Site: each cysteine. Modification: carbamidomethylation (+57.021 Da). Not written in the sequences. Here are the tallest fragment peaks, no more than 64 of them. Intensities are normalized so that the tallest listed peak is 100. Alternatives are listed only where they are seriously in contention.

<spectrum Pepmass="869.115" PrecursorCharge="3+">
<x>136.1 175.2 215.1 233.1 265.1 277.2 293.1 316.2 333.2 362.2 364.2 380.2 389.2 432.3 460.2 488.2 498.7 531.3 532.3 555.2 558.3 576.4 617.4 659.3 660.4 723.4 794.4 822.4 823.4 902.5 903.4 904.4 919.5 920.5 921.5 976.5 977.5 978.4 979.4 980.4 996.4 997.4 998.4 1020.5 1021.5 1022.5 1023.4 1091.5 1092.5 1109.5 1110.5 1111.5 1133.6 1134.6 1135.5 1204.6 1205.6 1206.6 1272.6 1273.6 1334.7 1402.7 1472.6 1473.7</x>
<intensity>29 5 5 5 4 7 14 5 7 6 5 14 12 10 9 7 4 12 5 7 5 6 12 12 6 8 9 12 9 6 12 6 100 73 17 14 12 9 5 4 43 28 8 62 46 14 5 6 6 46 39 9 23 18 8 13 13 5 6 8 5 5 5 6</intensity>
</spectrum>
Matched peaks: 175.2 y1 +R, 333.2 y3 +SA, 432.3 y4 +V, 531.3 y5 +V, 659.3 y6 +Q, 822.4 y7 +Y, 919.5 y8 +P, 1020.5 y9 +T, 1133.6 y10 +I, 1204.6 y11 +A, 380.2 b3 +ELH, 576.4 b5 +PV, 723.4 b6 +F, 794.4 b7 +A, 996.4 b9 +SD, 498.7 b9 2+, 1109.5 b10 +I, 555.2 b10 2+, 1272.6 b11 +Y, 1472.6 b13 +EA, 316.2 y3-NH3, 1091.5 b10-H2O, 215.1 a2, 460.2 y8 2+ or b4-NH3, 136.1 imm Y, 532.3 y5 iso1, 660.4 y6 iso1, 920.5 y8 iso1, 997.4 b9 iso1, 1021.5 y9 iso1, 1110.5 b10 iso1, 1134.6 y10 iso1
Peptide candidates:
1. ELHPVFASDIYEAITPYQVVSAR	99%
Modified residues: none | Elemental formula: C120H181N29O36 | Theoretical neutral mass: 2604.3224 Da | Matched intensity: 72% | Protein match: Argininosuccinate lyase (argH, Q118A3) | Organism: Trichodesmium erythraeum | Residues the ladder does not order: E1-H3, P4-V5, S8-D9, S21-A22

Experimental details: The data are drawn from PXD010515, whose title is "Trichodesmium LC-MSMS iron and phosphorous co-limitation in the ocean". Material from Trichodesmium erythraeum IMS101 was analysed. Conditions of this sample: strain: IMS101. The enzyme used for digestion was trypsin. What were the spectra measured on? Orbitrap Fusion. Fragments were measured at unit resolution, so match them within 0.5 m/z.